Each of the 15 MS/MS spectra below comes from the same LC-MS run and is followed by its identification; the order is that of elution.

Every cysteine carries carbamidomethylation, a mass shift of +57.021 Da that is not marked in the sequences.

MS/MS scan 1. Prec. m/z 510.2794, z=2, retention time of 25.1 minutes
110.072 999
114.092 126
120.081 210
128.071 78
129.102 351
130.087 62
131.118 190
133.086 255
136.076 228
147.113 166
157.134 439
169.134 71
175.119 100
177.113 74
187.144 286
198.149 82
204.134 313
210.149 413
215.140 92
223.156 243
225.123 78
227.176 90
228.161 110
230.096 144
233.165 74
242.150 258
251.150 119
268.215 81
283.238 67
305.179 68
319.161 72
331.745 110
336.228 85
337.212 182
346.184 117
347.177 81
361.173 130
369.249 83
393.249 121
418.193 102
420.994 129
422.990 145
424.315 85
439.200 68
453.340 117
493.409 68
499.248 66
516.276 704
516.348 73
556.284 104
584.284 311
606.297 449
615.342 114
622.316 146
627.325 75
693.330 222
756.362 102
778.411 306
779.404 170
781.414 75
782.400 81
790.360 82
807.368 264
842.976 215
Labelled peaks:
- 147.11: y1
- 305.18: y3
- 516.28: y5
- 615.34: y6
- 778.41: y7
- 242.15: b2
- 129.10: y1-18
- 130.09: y1-17
- 499.25: y5-17
- 225.12: b2-17
- 136.08: Y immonium
Candidate: LQYVPNSAK
Posterior probability: 0.99
Mods: none
Monoisotopic mass: 1018.5447 Da
Precursor mass error: -0.5 ppm
Protein's organism: Candida albicans
Observed mass: 1018.544 Da
Residues whose order the peaks leave open: L1-Q2, P5-N6, S7-A8

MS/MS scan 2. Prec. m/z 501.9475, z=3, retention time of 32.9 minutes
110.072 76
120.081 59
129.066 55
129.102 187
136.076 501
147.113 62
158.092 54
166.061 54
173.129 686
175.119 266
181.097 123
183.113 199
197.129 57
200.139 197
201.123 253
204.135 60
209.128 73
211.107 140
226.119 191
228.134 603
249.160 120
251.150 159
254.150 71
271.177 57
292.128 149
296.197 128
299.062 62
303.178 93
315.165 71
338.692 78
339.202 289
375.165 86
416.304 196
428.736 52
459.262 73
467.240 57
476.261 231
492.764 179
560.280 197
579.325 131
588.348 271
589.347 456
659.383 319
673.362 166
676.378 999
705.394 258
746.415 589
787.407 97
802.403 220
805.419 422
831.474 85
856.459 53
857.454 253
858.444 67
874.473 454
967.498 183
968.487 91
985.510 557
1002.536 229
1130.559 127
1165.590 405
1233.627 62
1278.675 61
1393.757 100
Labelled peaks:
- 147.11: y1
- 204.14: y2
- 560.28: y5
- 673.36: y6
- 802.40: y7
- 251.15: b2
- 476.26: b4
- 589.35: b5
- 831.47: b7
- 129.10: y1-18
- 315.17: y3-17
- 110.07: H immonium
Candidate: IHPQIIELNNQGK
Posterior probability: 0.90
Mods: none
Monoisotopic mass: 1502.8205 Da
Precursor mass error: +0.1 ppm
Protein's organism: Candida albicans
Observed mass: 1502.821 Da
Residues whose order the peaks leave open: I1-H2, P3-Q4, N9-Q11
Looks chimeric with: LNIYQQSAGDLKR/3 at m/z 502.61, with y1 175.12, b2 228.13, y5 588.35, y6 659.38, y7 746.42, y8 874.47, y9 1002.54, y10 1165.59, y11 1278.68

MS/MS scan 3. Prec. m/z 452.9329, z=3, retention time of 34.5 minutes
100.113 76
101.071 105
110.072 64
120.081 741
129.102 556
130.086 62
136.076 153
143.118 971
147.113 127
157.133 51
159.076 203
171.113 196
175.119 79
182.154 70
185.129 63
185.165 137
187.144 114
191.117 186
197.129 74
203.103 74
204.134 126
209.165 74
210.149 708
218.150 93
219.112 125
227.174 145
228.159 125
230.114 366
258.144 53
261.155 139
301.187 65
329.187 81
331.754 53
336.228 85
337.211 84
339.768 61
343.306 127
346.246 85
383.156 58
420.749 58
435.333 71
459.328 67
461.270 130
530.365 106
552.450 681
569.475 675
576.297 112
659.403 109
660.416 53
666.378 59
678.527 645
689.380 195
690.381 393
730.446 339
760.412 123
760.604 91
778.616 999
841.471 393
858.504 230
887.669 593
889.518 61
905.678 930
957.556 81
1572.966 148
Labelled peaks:
- 147.11: y1
- 218.15: y2
- 346.25: y3
- 459.33: y4
- 530.37: y5
- 659.40: y6
- 730.45: y7
- 858.50: y8
- 171.11: b2
- 258.14: b3
- 129.10: y1-18
- 130.09: y1-17
- 841.47: y8-17
- 420.75: y8-18^2
- 143.12: a2
- 230.11: int. SAA
- 101.07: Q immonium
Candidate: GLSAAVQAEALKAK
Posterior probability: 0.99
Mods: none
Monoisotopic mass: 1355.7773 Da
Precursor mass error: -0.3 ppm
Protein's organism: Candida albicans
Observed mass: 1355.777 Da
Residues whose order the peaks leave open: G1-L2, A4-V6

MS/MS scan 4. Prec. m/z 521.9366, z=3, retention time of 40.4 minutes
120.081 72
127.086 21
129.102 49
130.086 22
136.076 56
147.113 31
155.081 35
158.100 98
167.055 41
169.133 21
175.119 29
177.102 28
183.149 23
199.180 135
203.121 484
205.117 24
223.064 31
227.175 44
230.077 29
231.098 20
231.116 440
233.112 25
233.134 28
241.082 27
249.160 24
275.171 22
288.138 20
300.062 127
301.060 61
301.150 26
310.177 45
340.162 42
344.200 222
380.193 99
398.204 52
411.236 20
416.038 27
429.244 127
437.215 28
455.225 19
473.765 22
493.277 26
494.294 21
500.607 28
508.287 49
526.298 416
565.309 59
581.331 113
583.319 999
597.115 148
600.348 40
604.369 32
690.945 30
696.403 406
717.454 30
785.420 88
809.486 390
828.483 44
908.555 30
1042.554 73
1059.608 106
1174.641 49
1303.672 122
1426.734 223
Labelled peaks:
- 175.12: y1
- 473.77: y7^2
- 1059.61: y8
- 1174.64: y9
- 1303.67: y10
- 233.13: a2
- 500.61: precursor-64^3
- 136.08: Y immonium
Candidate: M(+15.99)LEDIINRYPQR
Posterior probability: 0.90
Mods: oxidation on M1
Monoisotopic mass: 1562.7875 Da
Precursor mass error: +0.3 ppm
Protein's organism: Candida albicans
Observed mass: 1562.788 Da
Residues whose order the peaks leave open: M1-L2, I6-Q11

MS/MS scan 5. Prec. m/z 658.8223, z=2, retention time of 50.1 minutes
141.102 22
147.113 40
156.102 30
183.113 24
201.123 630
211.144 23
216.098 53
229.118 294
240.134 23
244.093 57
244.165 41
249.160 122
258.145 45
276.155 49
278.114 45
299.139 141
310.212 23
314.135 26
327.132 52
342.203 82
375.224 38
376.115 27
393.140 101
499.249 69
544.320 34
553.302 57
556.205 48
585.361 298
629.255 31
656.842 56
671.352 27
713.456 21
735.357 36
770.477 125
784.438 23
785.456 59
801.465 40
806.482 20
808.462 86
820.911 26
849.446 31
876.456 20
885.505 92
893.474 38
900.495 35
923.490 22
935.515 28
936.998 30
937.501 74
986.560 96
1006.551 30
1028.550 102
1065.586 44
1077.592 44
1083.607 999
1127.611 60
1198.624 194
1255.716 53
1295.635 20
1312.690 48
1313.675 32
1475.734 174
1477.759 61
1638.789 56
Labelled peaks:
- 147.11: y1
- 244.17: y2
- 735.36: y6
- 671.35: y6-64
- 784.44: y7-64
Candidate: FGTYIM(+15.99)ACLPK
Posterior probability: 0.90
Mods: oxidation on M6
Monoisotopic mass: 1315.6305 Da
Precursor mass error: -0.3 ppm
Protein's organism: Candida albicans
Observed mass: 1315.630 Da
Residues whose order the peaks leave open: F1-I5, M6-L9

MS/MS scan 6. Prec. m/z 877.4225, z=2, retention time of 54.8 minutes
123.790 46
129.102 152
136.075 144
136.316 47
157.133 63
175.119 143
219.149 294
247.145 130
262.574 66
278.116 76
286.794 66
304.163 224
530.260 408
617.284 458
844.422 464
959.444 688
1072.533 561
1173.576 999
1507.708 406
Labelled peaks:
- 175.12: y1
- 530.26: y4
- 617.28: y5
- 844.42: y7
- 959.44: y8
- 1072.53: y9
- 1173.58: y10
- 1507.71: y13
- 247.15: b2
- 304.16: b3
- 219.15: a2
- 278.12: int. NY
- 136.08: Y immonium
Candidate: FVGNYTLDNLSPEER
Posterior probability: 0.99
Mods: none
Monoisotopic mass: 1752.8319 Da
Precursor mass error: -0.8 ppm
Protein's organism: Candida albicans
Observed mass: 1752.830 Da
Residues whose order the peaks leave open: F1-V2, N4-Y5, N9-L10, P12-E14

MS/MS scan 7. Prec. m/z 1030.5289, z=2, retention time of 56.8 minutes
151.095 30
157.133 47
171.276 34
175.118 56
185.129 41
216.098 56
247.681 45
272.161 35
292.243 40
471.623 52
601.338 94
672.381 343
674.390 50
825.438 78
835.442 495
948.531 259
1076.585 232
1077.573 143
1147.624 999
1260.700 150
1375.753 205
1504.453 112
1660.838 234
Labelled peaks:
- 175.12: y1
- 601.34: y5
- 672.38: y6
- 835.44: y7
- 948.53: y8
- 1076.59: y9
- 1147.62: y10
- 1260.70: y11
- 1660.84: y15
- 185.13: b2
- 272.16: b3
- 157.13: a2
- 216.10: int. SQ
Candidate: ALSQGNNDIAQLYAQNAIR
Posterior probability: 0.99
Mods: none
Monoisotopic mass: 2059.0447 Da
Precursor mass error: -0.7 ppm
Protein's organism: Candida albicans
Observed mass: 2059.043 Da
Residues whose order the peaks leave open: A1-L2, G5-D8, Q15-I18

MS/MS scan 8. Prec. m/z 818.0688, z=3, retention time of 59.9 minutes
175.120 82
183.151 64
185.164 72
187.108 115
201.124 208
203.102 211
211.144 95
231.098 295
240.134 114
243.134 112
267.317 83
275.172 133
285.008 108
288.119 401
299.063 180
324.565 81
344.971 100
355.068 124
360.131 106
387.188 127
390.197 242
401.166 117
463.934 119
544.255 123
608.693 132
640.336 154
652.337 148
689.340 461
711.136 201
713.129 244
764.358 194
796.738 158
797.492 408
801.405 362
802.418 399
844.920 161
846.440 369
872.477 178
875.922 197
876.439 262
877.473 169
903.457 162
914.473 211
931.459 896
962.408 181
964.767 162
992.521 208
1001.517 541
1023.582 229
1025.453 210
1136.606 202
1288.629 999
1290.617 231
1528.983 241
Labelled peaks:
- 175.12: y1
- 764.36: y6
- 689.34: b6
- 802.42: b7
- 931.46: b8
- 1288.63: b11
- 844.92: b15^2
- 801.41: y7-64
- 1001.52: y9-64
- 796.74: precursor-64^3
Candidate: RAAEFNIELEDVSITHM(+15.99)TFGR
Posterior probability: 0.90
Mods: oxidation on M17
Monoisotopic mass: 2451.1853 Da
Precursor mass error: -0.3 ppm
Observed mass: 2451.185 Da
Residues whose order the peaks leave open: R1-N6, L9-D11, V12-T15, H16-G20

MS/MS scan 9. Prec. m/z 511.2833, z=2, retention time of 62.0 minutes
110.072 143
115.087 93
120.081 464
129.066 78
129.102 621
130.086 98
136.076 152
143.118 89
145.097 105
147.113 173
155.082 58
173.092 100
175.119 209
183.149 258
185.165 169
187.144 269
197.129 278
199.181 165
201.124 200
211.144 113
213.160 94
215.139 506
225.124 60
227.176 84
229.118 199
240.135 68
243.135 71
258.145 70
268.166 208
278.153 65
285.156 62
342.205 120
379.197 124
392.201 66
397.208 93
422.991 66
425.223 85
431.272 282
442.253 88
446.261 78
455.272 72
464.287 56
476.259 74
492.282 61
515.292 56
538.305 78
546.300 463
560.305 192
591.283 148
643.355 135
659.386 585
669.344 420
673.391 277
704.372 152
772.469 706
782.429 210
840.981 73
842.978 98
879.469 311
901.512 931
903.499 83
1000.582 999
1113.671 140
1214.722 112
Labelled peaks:
- 147.11: y1
- 278.15: y2
- 425.22: y3
- 538.31: y4
- 669.34: y5
- 782.43: y6
- 240.14: b3
- 129.10: y1-18
- 130.09: y1-17
- 115.09: a2
- 120.08: F immonium
Candidate: AAPIMLFMK
Posterior probability: 0.99
Mods: none
Monoisotopic mass: 1020.5500 Da
Precursor mass error: +2.0 ppm
Protein's organism: Candida albicans
Observed mass: 1020.552 Da
Residues whose order the peaks leave open: A1-P3
Looks chimeric with: ELATIVEIIDQKR/3 at m/z 509.96, with y1 175.12, b2 243.14, y3 431.27, y4 546.30, y5 659.39, y6 772.47, y7 901.51, y8 1000.58

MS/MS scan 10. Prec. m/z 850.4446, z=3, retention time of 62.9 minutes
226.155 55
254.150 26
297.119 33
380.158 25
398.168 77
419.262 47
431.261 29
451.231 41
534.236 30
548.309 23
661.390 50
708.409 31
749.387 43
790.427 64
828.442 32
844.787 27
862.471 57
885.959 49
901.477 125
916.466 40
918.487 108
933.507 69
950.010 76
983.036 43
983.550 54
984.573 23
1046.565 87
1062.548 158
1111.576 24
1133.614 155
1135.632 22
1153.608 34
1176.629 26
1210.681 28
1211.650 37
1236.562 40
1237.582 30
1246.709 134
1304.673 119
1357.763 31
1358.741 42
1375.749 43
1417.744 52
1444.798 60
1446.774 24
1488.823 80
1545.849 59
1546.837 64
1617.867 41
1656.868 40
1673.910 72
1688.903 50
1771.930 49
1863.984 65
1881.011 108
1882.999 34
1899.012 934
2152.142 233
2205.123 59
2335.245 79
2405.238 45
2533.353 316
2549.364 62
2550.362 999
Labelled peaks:
- 708.41: y5
- 983.55: y7
- 1210.68: y9
- 1357.76: y10
- 1444.80: y11
- 1545.85: y12
- 1673.91: y13
- 901.48: y14^2
- 1899.01: y15
- 950.01: y15^2
- 2152.14: y18
- 297.12: b3
- 398.17: b4
- 1656.87: y13-17
- 828.44: y13-18^2
- 1881.01: y15-18
- 380.16: b4-18
- 534.24: b6-18
- 254.15: int. PGV
Candidate: (-17.03)-QANTPGVPQQTSFQVFKEIYRK
Posterior probability: 0.99
Mods: cyclisation to pyroglutamate on the N-terminus
Monoisotopic mass: 2548.3074 Da
Precursor mass error: +1.8 ppm
Protein's organism: Candida albicans
Observed mass: 2548.312 Da
Residues whose order the peaks leave open: Q1-N3, P5-V7, Q14-V15, F16-K17, E18-K22
Looks chimeric with: KSLQEYLAELELSKQELEGSKK/3 at m/z 850.79, with y4 419.26, y6 661.39, b6 749.39, y7 790.43, b7 862.47, y8 918.49, b8 933.51, b9 1062.55, y10 1133.61, b11 1304.67, y12 1375.75, y13 1488.82, y14 1617.87, y15 1688.90, y20 2335.25

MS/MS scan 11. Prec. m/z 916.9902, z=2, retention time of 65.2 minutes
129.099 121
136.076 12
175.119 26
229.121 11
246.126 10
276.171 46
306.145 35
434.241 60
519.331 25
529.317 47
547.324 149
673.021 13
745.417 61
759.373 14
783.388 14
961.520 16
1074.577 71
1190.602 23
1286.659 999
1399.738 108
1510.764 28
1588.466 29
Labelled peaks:
- 175.12: y1
- 745.42: y6
- 1074.58: y9
- 1286.66: y11
- 1399.74: y12
- 306.15: b3
- 434.24: b4
- 547.32: b5
- 529.32: b5-18
- 519.33: a5
- 276.17: int. FK
Candidate: TGFKIPDLTDQLTVER
Posterior probability: 0.90
Mods: none
Monoisotopic mass: 1831.9680 Da
Precursor mass error: -1.2 ppm
Protein's organism: Candida albicans
Observed mass: 1831.966 Da
Residues whose order the peaks leave open: T1-F3, P6-D7, L8-D10, Q11-E15

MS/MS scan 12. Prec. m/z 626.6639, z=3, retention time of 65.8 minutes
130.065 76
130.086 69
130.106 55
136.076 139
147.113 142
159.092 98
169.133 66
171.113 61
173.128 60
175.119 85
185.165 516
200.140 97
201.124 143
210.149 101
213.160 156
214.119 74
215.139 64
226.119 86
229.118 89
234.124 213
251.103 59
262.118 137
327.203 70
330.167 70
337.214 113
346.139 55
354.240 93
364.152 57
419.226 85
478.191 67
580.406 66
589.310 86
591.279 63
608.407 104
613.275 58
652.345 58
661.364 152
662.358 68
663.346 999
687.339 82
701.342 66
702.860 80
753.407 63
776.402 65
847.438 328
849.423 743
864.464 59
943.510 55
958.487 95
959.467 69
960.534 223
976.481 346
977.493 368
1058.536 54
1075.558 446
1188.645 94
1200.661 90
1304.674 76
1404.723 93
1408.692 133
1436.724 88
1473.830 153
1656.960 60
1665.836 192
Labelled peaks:
- 147.11: y1
- 419.23: y4
- 661.36: y6
- 847.44: y7
- 976.48: y8
- 1075.56: y9
- 1188.65: y10
- 652.35: y11^2
- 1404.72: y12
- 702.86: y12^2
- 776.40: y13^2
- 1665.84: y14
- 213.16: b2
- 327.20: b3
- 130.09: y1-17
- 958.49: y8-18
- 959.47: y8-17
- 1058.54: y9-17
- 185.17: a2
- 330.17: int. TDL
- 346.14: int. FTD-18
- 364.15: int. FTD
- 478.19: int. NFTD
- 159.09: W immonium
Candidate: LVNFTDLVEWNKANSK
Posterior probability: 0.99
Mods: none
Monoisotopic mass: 1876.9683 Da
Precursor mass error: +0.8 ppm
Protein's organism: Candida albicans
Observed mass: 1876.970 Da
Residues whose order the peaks leave open: L1-V2, N11-K12, A13-S15

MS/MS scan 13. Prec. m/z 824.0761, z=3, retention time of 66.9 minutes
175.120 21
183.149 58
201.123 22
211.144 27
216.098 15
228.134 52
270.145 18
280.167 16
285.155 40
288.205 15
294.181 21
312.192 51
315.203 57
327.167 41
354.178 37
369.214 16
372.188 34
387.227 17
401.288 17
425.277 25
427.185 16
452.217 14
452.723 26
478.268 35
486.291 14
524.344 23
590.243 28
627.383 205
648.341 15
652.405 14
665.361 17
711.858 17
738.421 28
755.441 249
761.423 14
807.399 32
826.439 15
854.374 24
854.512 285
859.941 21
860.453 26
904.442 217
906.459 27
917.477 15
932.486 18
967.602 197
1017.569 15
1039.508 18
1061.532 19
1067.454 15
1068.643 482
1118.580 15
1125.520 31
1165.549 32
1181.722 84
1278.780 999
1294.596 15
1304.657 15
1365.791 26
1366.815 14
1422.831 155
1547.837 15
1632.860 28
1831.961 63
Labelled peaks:
- 315.20: y3
- 478.27: y4
- 807.40: y7
- 904.44: y8
- 452.72: y8^2
- 1165.55: y10
- 1294.60: y11
- 201.12: b2
- 387.23: b4
- 270.15: b3-18
- 369.21: b4-18
Candidate: ISSVLVNTAGYAENFPAEEYPAK
Posterior probability: 0.90
Mods: none
Monoisotopic mass: 2469.2064 Da
Precursor mass error: +0.0 ppm
Protein's organism: Candida albicans
Observed mass: 2469.206 Da
Residues whose order the peaks leave open: I1-S2, S3-V4, L5-A12, N14-F15, A17-E19, P21-K23

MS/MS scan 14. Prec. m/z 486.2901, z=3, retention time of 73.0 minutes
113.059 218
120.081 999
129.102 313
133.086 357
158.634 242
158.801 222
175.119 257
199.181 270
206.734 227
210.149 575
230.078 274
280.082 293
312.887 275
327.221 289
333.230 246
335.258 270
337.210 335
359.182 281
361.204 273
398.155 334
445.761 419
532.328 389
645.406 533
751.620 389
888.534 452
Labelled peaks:
- 175.12: y1
- 532.33: y4
- 645.41: y5
- 888.53: y7
- 230.08: b2
Candidate: NDLILDKLMLIR
Posterior probability: 0.90
Mods: none
Monoisotopic mass: 1455.8483 Da
Precursor mass error: +0.1 ppm
Protein's organism: Candida albicans
Observed mass: 1455.848 Da
Residues whose order the peaks leave open: N1-D2, D6-K7, M9-I11

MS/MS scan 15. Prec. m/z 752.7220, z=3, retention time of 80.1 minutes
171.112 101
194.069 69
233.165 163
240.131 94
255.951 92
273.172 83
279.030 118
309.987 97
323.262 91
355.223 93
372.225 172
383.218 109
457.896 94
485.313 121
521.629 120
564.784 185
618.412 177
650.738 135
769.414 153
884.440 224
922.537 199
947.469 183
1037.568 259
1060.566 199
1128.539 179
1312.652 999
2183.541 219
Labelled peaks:
- 383.22: y3
- 769.41: y6
- 884.44: y7
- 564.78: y9^2
- 1312.65: y11
- 233.17: a2
- 171.11: int. IG
Candidate: FLQNAIGSIPSPFDSWLAHR
Posterior probability: 0.90
Mods: none
Monoisotopic mass: 2255.1487 Da
Precursor mass error: -2.0 ppm
Protein's organism: Candida albicans
Observed mass: 2255.144 Da
Residues whose order the peaks leave open: F1-I9, P10-S11, P12-F13, S15-L17, A18-R20

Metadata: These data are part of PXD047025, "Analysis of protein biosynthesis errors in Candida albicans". The sample was prepared from Candida albicans. Sample details: strain: T0; genotype: wild type; material: cells; medium: YPD; time: exponential phase (OD 1.0-1.5). Protease used: trypsin. Analysis was carried out on Q Exactive.